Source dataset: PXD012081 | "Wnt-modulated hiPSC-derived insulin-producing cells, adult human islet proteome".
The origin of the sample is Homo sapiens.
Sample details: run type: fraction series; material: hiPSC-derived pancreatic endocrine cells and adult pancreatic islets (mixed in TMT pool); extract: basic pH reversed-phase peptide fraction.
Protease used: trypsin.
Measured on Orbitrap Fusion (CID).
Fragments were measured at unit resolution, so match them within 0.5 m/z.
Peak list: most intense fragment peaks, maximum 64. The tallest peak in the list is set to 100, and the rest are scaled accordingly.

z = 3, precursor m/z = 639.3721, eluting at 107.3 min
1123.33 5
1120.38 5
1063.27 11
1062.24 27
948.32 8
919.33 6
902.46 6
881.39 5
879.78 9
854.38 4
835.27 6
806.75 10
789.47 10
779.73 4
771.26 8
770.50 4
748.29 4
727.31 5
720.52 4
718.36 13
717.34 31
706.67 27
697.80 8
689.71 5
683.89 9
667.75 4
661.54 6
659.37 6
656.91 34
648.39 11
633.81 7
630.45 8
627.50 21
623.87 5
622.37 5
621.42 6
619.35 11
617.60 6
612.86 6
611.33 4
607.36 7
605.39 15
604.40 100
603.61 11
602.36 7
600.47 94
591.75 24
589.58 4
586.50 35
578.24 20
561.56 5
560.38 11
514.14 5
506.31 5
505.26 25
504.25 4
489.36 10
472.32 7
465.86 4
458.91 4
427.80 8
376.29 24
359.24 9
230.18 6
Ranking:
* [+229.1629]-QGVFSSLNHIVEK[+229.1629] - 99%
Elemental formula: C81[13C]8H144N20[15N]2O24
Calculated mass: 1915.0933 Da
Error: +0.6 ppm
Share of listed intensity explained: 55%
Bonds covered: 9 of 12
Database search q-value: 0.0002
Measured neutral mass: 1915.094 Da
Order not fixed by the main ion series: Q1-V3, F4-S5
Peak assignments: 359.24 -> y1-NH3 or y4^2; 376.29 -> y1; 427.80 -> y5^2; 505.26 -> y2; 506.31 -> y2 iso1; 514.14 -> b3; 591.75 -> b9-NH3^2 or b9-H2O^2; 600.47 -> b9^2; 604.40 -> y3; 605.39 -> y3 iso1; 619.35 -> y9-H2O^2; 656.91 -> b10^2; 706.67 -> b11^2; 717.34 -> y4; 718.36 -> y4 iso1; 748.29 -> b5; 835.27 -> b6; 854.38 -> y5; 948.32 -> b7